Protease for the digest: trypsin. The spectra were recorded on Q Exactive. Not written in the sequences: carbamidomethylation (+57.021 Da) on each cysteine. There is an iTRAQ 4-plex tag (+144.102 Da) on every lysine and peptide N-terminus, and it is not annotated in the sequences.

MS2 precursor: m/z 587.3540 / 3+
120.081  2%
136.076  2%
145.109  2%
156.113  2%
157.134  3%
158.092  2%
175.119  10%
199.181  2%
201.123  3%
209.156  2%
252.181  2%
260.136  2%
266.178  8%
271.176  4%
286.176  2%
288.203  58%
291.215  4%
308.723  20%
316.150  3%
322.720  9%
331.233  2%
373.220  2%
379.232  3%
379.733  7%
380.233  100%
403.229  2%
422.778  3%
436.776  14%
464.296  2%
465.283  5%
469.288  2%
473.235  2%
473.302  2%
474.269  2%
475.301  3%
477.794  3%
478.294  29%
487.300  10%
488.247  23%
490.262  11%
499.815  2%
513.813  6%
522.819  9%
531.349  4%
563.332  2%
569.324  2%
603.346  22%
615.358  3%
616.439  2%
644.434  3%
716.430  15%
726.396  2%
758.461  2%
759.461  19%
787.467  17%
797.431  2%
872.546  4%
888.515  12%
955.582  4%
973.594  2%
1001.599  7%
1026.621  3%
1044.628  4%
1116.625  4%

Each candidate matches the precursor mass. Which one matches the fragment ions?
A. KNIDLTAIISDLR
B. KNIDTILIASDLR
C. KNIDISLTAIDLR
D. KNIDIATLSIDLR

Candidate A: KNIDLTAIISDLR.

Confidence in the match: secure, 99%
Peak labels: 145.109 is tag ion, 158.092 is y(1)-NH3, 175.119 is y(1), 201.123 is IS internal, 209.156 is b(1)^2, 266.178 is b(2)^2, 271.176 is y(2)-NH3, 286.176 is LTA internal, 288.203 is y(2), 316.150 is ISD internal, 322.720 is b(3)^2, 380.233 is b(4)^2, 403.229 is y(3), 436.776 is b(5)^2, 473.235 is y(4)-NH3, 478.294 is b(6)-H2O^2, 487.300 is b(6)^2, 490.262 is y(4), 513.813 is b(7)-H2O^2, 522.819 is b(7)^2, 531.349 is b(2), 603.346 is y(5), 615.358 is y(11)^2, 616.439 is a(3), 644.434 is b(3), 716.430 is y(6), 759.461 is b(4), 787.467 is y(7), 872.546 is b(5), 888.515 is y(8), 955.582 is b(6)-H2O, 973.594 is b(6), 1001.599 is y(9), 1026.621 is b(7)-H2O, 1044.628 is b(7), 1116.625 is y(10)